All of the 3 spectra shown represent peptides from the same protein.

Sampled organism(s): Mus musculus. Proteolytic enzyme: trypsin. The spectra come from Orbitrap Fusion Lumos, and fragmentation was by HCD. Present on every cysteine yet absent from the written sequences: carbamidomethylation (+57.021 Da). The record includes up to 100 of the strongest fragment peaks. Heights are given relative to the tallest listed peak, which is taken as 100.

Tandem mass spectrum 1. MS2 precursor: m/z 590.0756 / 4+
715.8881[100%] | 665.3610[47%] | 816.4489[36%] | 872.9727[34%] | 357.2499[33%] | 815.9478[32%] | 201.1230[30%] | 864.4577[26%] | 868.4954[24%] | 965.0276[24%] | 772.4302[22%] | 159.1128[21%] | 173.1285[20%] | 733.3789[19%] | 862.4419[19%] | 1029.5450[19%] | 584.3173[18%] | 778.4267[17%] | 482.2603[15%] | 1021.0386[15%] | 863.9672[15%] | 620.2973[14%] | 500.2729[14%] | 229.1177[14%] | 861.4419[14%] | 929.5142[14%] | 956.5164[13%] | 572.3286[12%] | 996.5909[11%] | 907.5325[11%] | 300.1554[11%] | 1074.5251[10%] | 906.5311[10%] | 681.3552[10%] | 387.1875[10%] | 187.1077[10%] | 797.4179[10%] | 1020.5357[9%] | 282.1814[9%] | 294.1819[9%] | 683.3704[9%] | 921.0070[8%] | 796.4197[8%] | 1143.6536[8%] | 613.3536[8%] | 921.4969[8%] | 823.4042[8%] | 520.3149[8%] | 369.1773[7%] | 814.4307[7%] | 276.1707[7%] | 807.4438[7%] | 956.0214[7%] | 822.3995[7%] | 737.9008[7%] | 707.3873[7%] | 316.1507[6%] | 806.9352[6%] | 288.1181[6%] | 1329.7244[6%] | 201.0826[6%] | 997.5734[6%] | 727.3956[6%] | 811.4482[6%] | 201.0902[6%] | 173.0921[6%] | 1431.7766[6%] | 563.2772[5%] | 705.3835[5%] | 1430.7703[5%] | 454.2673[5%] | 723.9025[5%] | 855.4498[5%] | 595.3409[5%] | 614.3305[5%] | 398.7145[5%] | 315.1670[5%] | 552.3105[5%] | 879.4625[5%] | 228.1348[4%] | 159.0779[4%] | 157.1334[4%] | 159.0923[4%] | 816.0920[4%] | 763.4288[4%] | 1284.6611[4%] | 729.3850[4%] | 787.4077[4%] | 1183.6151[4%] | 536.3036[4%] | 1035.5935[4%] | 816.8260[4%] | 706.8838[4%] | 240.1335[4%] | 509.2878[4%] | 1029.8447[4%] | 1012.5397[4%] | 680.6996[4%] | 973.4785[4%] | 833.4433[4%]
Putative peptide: LSVEALNSLTGEFKGKYYPLK
Est. probability: 0.99
Peaks accounted for: y3+ +PLK at 357.2499; y4+ +Y at 520.3149; y5+ +Y at 683.3704; y7+ +GK at 868.4954; y8+ +K at 996.5909; y9+ +F at 1143.6536; y9++ at 572.3286; y11+ +GE at 1329.7244; y11++ at 665.3610; y12+ +T at 1430.7703; y12++ at 715.8881; y13++ +L at 772.4302; y14++ +S at 815.9478; y15++ +N at 872.9727; y16++ +L at 929.5142; y17++ +A at 965.0276; y18++ +E at 1029.5450; b2+ +LS at 201.1230; b5+ +VEA at 500.2729; b6+ +L at 613.3536; b7+ +N at 727.3956; b8+ +S at 814.4307; y12-H2O++ at 706.8838; y13-H2O++ at 763.4288; y14-H2O++ at 806.9352; y14-NH3++ at 807.4438; y15-H2O++ at 863.9672; y15-NH3++ at 864.4577; y16-NH3++ at 921.0070; y17-H2O++ at 956.0214; y17-NH3++ at 956.5164; y18-H2O++ at 1020.5357; y18-NH3++ at 1021.0386; b3-H2O+ at 282.1814; b5-H2O+ at 482.2603; b6-H2O+ at 595.3409; b8-H2O+ at 796.4197; b8-NH3+ at 797.4179; a2+ at 173.1285; internal TG at 159.0779; internal SV-CO at 159.1128; internal SV at 187.1077; internal LN at 228.1348; internal VE at 229.1177; internal FK at 276.1707; internal TGE at 288.1181; internal VEA at 300.1554; internal LNS at 315.1670; internal SVE at 316.1507; internal SVEA at 387.1875; y12-H2O++ isotope at 707.3873; y14++ isotope at 816.4489; y12+ isotope at 1431.7766
Likely co-fragmented peptide: RFCVGLQKIEEIFK [z=3] - y2+ at 294.1819; b4+ at 563.2772; b5+ at 620.2973; b6+ at 733.3789; b7+ at 861.4419; y7+ at 906.5311

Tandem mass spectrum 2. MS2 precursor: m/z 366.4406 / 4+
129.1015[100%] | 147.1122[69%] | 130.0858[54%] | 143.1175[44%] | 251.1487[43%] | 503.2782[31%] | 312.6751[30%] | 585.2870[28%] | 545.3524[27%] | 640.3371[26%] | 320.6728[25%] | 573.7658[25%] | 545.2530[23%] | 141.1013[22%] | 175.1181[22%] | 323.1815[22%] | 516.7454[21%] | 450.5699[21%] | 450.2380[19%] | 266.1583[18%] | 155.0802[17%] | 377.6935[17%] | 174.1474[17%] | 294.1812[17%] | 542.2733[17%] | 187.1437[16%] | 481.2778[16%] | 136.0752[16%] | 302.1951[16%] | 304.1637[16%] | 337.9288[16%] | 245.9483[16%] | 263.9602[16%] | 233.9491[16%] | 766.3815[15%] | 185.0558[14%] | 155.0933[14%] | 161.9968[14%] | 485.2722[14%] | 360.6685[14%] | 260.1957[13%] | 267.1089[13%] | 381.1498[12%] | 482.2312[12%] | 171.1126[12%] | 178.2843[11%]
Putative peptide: HK[GG]TDLNHENLK
Est. probability: 0.99
Peaks accounted for: y1+ +K at 147.1122; y2+ +L at 260.1957; y4+ +EN at 503.2782; y5+ +H at 640.3371; y5++ at 320.6728; y6++ +N at 377.6935; y9++ +TDL at 542.2733; b8++ at 545.2530; y1-H2O+ at 129.1015; y1-NH3+ at 130.0858; y4-H2O+ at 485.2722; internal NHE at 381.1498

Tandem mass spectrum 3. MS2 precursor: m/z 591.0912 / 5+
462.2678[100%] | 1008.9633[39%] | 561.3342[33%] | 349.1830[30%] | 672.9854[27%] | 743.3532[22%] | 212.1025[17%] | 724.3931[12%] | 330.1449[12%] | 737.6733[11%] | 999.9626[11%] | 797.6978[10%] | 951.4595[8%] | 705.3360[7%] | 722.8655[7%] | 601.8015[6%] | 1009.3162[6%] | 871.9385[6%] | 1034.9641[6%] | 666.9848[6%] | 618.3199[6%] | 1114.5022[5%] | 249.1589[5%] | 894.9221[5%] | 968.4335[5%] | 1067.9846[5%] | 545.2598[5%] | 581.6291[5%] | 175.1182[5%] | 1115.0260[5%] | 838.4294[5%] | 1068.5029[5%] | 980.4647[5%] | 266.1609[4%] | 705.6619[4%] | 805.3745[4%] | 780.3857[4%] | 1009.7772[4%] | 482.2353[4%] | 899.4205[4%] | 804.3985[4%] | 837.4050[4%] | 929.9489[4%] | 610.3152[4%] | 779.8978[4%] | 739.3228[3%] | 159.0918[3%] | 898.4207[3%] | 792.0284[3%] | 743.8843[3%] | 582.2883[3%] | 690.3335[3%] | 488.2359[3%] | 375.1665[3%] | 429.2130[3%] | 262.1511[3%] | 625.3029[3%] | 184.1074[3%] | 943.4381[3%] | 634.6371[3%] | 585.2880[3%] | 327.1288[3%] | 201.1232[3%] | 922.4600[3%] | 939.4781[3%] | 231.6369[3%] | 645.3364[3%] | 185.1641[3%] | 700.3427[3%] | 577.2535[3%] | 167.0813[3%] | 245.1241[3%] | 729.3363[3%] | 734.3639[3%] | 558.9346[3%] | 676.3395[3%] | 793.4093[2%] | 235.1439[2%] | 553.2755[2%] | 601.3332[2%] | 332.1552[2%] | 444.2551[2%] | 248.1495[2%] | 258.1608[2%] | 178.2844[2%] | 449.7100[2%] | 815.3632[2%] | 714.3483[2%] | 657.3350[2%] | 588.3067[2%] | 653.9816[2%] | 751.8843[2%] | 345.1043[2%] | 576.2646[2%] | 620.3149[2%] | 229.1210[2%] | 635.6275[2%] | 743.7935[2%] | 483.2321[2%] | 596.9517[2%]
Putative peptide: HKTDLNHENLK[GG]GGDDLDPNYVLSSR
Est. probability: 0.99
Peaks accounted for: y1+ +R at 175.1182; y2+ +S at 262.1511; y3+ +S at 349.1830; y4+ +L at 462.2678; y4++ at 231.6369; y5+ +V at 561.3342; y6+ +Y at 724.3931; y7+ +N at 838.4294; b2+ +HK at 266.1609; b3++ +T at 184.1074; b4+ +D at 482.2353; b8++ at 488.2359; b9++ +N at 545.2598; b10++ +L at 601.8015; b11++ +K[GG] at 722.8655; b13++ +GG at 779.8978; b14++ +D at 837.4050; b15++ +D at 894.9221; b15+++ at 596.9517; b16++ +L at 951.4595; b16+++ at 634.6371; b17++ +D at 1008.9633; b17+++ at 672.9854; b18+++ +P at 705.3360; b19++ +N at 1114.5022; b19+++ at 743.3532; b20+++ +Y at 797.6978; y2-NH3+ at 245.1241; y3-NH3+ at 332.1552; y4-H2O+ at 444.2551; y17-NH3++ at 980.4647; b2-H2O+ at 248.1495; b11-NH3++ at 714.3483; b17-H2O++ at 999.9626; internal LS at 201.1232; internal PN at 212.1025; internal DPN at 327.1288; internal GGDD at 345.1043; internal PNY at 375.1665

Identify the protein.
Creatine kinase M-type (Ckm, P07310).

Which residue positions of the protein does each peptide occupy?
HKTDLNHENLK (106-116), HKTDLNHENLKGGDDLDPNYVLSSR (106-130), LSVEALNSLTGEFKGKYYPLK (157-177).

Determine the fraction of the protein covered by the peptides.
Residue count: 46 covered of 381 total (12%).